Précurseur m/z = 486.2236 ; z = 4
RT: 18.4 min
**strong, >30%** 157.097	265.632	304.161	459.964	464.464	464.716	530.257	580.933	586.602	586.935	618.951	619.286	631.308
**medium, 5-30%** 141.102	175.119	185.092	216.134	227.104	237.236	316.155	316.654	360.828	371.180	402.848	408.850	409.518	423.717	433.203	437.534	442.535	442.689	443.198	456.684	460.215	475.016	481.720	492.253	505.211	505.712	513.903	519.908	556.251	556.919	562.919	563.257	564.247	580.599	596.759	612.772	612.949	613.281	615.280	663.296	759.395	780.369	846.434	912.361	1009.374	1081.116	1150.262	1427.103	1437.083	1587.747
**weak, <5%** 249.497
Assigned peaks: y4 530.26, y14^3+ isotope 586.94, y15^4+ 464.46, y14^3+ 586.60, y15^4+ isotope 464.72, y4^2+ 265.63, y15^3+ isotope 619.29, a2 157.10, y2 304.16, y5 631.31, y15^3+ 618.95, b2 185.09, y12^3+ 519.91, y13^3+ isotope 563.26, y1 175.12, y7 846.43, y13^3+ 562.92, y3 433.20, y10-NH3^2+ 612.77, y6 759.40, y5^2+ 316.16, y8^2+ 492.25, precursor-H2O^4+ 481.72, y7^2+ 423.72, SK internal 216.13, PE internal 227.10
Best match: SPAEC[Carbamidomethyl]REEHSKTPEER (confidence 99%)
Modified residues: carbamidomethylation on C5
Formula: C77H124N26O31S
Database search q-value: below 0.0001
From protein: 182 kDa tankyrase-1-binding protein (TNKS1BP1, Q9C0C2)
Position in protein: 228-243
Taxon: Homo sapiens
Neutral mass: 1940.865 Da

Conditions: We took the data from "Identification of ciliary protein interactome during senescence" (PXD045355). This sample is of Homo sapiens origin. Recorded for this sample: strain: RPTEC/TERT1; material: renal proximal tubular epithelial cells; genotype: APEX2 only; extract: streptavidin enrichment of biotinylated proteins. Protease: trypsin. The spectra were recorded on Q Exactive.